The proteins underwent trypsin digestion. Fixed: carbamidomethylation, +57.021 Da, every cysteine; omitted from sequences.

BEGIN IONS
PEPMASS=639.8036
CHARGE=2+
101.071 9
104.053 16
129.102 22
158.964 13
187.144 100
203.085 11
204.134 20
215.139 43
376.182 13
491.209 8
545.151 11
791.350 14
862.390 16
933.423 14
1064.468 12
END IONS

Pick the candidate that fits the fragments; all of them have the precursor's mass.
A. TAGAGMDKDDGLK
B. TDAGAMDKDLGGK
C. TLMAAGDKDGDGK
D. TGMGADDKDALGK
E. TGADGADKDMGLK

TLMAAGDKDGDGK (C). Matched ions (b and y): 0 for A, 1 for B, 8 for C, 1 for D and 0 for E.

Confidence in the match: secure, 99%
Annotated peaks: y2+ 204.134, y4+ 376.182, y5+ 491.209, y8+ 791.350, y9+ 862.390, y10+ 933.423, y11+ 1064.468, b2+ 215.139, y1-H2O+ 129.102, a2+ 187.144, internal MA 203.085, imm(M) 104.053